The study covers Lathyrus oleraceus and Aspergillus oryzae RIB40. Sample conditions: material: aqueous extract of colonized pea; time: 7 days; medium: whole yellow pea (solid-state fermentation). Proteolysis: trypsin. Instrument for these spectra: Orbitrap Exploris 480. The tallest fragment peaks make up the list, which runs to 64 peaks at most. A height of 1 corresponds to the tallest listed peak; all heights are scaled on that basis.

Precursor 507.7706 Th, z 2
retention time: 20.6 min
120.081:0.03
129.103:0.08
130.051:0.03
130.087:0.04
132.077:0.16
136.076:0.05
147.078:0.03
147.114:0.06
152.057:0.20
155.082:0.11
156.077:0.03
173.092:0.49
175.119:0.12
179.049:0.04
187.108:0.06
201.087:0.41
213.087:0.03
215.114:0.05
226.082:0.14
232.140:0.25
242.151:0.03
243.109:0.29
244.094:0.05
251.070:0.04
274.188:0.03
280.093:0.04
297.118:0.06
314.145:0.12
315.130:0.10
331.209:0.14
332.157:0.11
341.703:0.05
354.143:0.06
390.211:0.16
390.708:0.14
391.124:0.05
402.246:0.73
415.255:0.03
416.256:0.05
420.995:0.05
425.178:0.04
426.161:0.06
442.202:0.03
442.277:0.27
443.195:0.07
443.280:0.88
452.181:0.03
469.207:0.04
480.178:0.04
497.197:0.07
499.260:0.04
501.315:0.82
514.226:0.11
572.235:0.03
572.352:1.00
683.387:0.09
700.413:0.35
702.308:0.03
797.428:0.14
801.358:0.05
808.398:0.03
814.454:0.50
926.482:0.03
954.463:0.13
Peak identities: 175.119 y1 +R; 232.140 y2 +G; 331.209 y3 +V; 402.246 y4 +A; 501.315 y5 +V; 572.352 y6 +A; 700.413 y7 +Q; 814.454 y8 +N; 201.087 b2 +AE; 315.130 b3 +N; 514.226 b5 +QA; 215.114 y2-17; 683.387 y7-17; 797.428 y8-17; 297.118 b3-18; 425.178 b4-18; 426.161 b4-17; 497.197 b5-17; 173.092 a2; 499.260 parent-17^2; 226.082 EN-18 internal; 242.151 AVA internal; 243.109 NQ internal; 244.094 EN internal; 314.145 NQA internal
Proposed sequence: AENQAVAVGR - secure
PTMs: none
Molecular formula: C41H71N15O15
Mass error: +1.2 ppm
Matched intensity: 65%
From protein: Glucoamylase (glaA, P36914)
Taxon: Aspergillus oryzae
Order not fixed by the main ion series: A1-E2